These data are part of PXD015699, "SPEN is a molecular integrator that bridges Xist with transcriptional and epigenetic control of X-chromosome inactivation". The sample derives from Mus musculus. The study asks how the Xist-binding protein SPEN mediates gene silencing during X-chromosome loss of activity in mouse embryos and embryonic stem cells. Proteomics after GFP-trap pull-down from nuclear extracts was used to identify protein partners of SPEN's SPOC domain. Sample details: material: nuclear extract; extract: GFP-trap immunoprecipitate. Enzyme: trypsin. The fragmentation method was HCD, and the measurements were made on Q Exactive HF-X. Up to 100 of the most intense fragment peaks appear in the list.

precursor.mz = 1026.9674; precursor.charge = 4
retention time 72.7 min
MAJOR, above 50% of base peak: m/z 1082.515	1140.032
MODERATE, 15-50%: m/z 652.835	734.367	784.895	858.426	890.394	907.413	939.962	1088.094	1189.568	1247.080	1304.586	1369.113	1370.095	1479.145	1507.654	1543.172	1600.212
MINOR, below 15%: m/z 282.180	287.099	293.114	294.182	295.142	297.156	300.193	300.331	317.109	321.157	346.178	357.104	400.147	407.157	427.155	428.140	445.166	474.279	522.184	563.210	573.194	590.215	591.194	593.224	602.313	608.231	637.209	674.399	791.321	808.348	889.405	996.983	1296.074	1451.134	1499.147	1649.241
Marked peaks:
m/z 282.180: internal SLV-H2O
m/z 287.099: internal NDG
m/z 293.114: internal YE
m/z 300.193: internal SLV
m/z 317.109: b3
m/z 357.104: b4-NH3
m/z 407.157: internal DGAY
m/z 427.155: b5-H2O
m/z 428.140: b5-NH3
m/z 445.166: b5
m/z 474.279: y4
m/z 590.215: b6-H2O
m/z 591.194: b6-NH3
m/z 602.313: y12++
m/z 608.231: b6
m/z 652.835: y13++
m/z 674.399: y6
m/z 734.367: y14++
m/z 784.895: y15++
m/z 791.321: b8-NH3
m/z 808.348: b8
m/z 858.426: y16++
m/z 889.405: b9-H2O
m/z 890.394: b9-NH3
m/z 907.413: b9
m/z 939.962: y17++
m/z 996.983: y18++
m/z 1082.515: y20++
m/z 1140.032: y21++
m/z 1189.568: y22++
m/z 1247.080: y23++
m/z 1296.074: y24-NH3++
m/z 1304.586: y24++
m/z 1369.113: y25++
m/z 1479.145: y27++
m/z 1499.147: y28-NH3++
m/z 1507.654: y28++
m/z 1543.172: y29++
m/z 1649.241: y31++
Peptide candidates:
1. SNDGAYSLVLAGGYEDDVDNGNYFTYTGSGGRDLSGNKR	almost certain
Calculated mass: 4103.8369 Da; Explained intensity: 82%; Backbone bonds with an ion: 23 of 38; From protein: E3 ubiquitin-protein ligase UHRF1 (Uhrf1, Q8VDF2); Residues: 458-496; Organism: Mus musculus; Observed mass: 4103.840 Da; Residues whose order the peaks leave open: S1-D3, G4-A5, S7-L8, G13-Y14, N20-G21, G28-D33, L34-S35, G36-R39